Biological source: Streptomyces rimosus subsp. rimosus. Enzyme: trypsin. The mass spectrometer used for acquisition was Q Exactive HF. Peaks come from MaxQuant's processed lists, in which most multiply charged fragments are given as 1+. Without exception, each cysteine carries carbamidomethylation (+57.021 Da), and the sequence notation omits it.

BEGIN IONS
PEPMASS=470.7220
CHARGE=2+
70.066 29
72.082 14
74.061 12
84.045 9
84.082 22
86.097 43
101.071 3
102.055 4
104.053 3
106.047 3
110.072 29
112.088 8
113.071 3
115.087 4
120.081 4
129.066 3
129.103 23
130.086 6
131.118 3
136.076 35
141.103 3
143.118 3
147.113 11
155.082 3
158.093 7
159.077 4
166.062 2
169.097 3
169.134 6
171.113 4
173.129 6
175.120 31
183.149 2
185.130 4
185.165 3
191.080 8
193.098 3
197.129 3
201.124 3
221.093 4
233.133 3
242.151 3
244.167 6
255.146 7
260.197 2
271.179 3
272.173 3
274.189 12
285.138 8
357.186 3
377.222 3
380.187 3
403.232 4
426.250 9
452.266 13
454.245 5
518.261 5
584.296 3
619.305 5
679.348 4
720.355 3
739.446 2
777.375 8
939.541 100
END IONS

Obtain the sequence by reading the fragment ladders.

Charge 2+ and m/z 470.7220 put the neutral mass of the precursor at 939.429 Da.

y ladder, read from the C-terminal end, beginning with water plus a proton (19.018):
y1 175.120: +156.102 = R
y3 403.232: +228.112 = a gap, perhaps D + L/I, or E + V, or M + P
y4 518.261: +115.029 = D
y5 619.305: +101.044 = T
y6 720.355: +101.050 = T
y7 777.375: +57.020 = G
Difference between MH+ and the last y ion: 163.06 = Y

Reading, N- to C-terminus: YGTTD<gap 228.112>R (unresolved stretches are given as masses).

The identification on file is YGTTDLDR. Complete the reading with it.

- LD: calculated 228.111, observed 228.112
Total: 939.430 Da calculated, 939.429 Da from the precursor.

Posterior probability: 99%
Ion assignments: imm(T) (74.06) | imm(L/I) (86.10) | imm(R-NH3) (112.09) | imm(Y) (136.08) | y1-NH3 (158.09) | y1 (175.12) | a2 (193.10) | b2 (221.09) | y7-H2O²⁺ (380.19) | y3 (403.23) | y4 (518.26) | y5 (619.31) | y6 (720.36) | y7 (777.38)